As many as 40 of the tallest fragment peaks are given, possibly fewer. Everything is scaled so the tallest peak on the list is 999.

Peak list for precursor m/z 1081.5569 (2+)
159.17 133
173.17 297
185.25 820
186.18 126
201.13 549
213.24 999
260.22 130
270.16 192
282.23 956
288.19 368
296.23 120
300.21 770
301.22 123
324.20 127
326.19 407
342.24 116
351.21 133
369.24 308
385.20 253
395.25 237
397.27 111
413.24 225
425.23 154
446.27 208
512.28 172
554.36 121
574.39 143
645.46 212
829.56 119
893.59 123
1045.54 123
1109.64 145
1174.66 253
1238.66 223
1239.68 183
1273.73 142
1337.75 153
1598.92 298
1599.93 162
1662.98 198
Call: VISISPDLVETDM(ox)TAQWLK (very high, 99%)
Mods: oxidation on M13
Elemental formula: C96H156N22O32S
Precursor mass error: +0.7 ppm
Fragment ions:
213.24 b2
282.23 b3-H2O
185.25 a2
300.21 b3
395.25 b4-H2O
413.24 b4
1238.66 y10
645.46 y5
446.27 y3
1662.98 y14
1239.68 y10 M+1
1337.75 y11
1109.64 y9
574.39 y4
159.17 immonium W
260.22 y2
893.59 y7

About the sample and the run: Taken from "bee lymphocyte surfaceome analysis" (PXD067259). The sample material stems from Apis mellifera. Sample conditions: material: hemocytes; extract: cell-surface tryptic shaving peptides. The digesting enzyme was trypsin. Peptides were fragmented with HCD and the spectra were recorded on Orbitrap Exploris 240. MS2 resolution: low (0.5 m/z tolerance).